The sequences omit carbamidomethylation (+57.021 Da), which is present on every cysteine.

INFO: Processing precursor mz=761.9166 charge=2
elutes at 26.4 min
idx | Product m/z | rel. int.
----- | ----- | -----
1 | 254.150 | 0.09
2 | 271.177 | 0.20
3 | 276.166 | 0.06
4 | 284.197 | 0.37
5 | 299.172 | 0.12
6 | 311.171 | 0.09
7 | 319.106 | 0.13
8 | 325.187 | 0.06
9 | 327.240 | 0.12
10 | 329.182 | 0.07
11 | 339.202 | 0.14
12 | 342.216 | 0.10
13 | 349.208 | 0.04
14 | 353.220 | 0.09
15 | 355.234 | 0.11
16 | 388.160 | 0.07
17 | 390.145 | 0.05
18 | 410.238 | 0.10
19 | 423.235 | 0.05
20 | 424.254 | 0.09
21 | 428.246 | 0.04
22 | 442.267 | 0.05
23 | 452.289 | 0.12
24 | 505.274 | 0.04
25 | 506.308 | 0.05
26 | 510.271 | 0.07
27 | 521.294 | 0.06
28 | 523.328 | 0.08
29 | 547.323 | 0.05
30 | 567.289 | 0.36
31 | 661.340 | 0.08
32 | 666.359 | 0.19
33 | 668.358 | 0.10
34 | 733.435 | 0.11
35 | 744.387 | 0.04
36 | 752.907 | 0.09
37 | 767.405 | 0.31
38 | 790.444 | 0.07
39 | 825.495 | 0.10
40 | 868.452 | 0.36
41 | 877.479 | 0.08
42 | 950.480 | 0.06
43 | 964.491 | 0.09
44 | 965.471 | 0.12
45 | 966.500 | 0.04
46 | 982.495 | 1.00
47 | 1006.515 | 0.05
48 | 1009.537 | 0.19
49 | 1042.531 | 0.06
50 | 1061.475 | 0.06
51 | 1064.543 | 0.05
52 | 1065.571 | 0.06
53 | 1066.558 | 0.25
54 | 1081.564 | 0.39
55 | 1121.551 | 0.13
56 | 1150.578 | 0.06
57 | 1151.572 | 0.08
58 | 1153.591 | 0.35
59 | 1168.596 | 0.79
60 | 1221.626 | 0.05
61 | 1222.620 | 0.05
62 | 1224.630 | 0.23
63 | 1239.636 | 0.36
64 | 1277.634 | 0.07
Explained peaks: y2 +TR (276.166), y3 +F (423.235), y4 +S (510.271), y5 +G (567.289), y6 +V (666.359), y7 +T (767.405), y8 +T (868.452), y9 +N (982.495), y10 +V (1081.564), y11 +S (1168.596), y12 +A (1239.636), b3 +LGL (284.197), b4 +A (355.234), b5 +S (442.267), y9-H2O (964.491), y9-NH3 (965.471), y10-NH3 (1064.543), y11-H2O (1150.578), y11-NH3 (1151.572), y12-H2O (1221.626), b5-H2O (424.254), b6-H2O (523.328), a4 (327.240), precursor-H2O++ (752.907), int(GLAS) (329.182), y12-H2O isotope (1222.620)
Peptide matches:
  LGLASVNTTVGSFTR [99%]
Calculated mass: 1521.8151 Da; Source protein: Glutamine-dependent NAD(+) synthetase (nadE, Q84FA9); Observed mass: 1521.819 Da

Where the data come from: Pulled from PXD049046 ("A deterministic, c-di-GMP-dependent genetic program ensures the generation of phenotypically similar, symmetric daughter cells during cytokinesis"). Taxonomy: Myxococcus xanthus. Cells with biotin 100 µM and cephalexin 35 µg/ml for 4 h; RIPA lysis, streptavidin bead enrichment, on-bead trypsin digest, C18 desalting; nanoLC C18 40 min gradient, Orbitrap Exploris 480, data-dependent acquisition. Conditions of this sample: material: cells; treatment: biotin 100 µM and cephalexin 35 µg/ml; time: 4 h; medium: 1% CTT liquid medium; extract: streptavidin enrichment of biotinylated proteins, on-bead tryptic digest. Peptides were produced with trypsin as the protease. The fragmentation method was HCD, and the measurements were made on Orbitrap Exploris 480.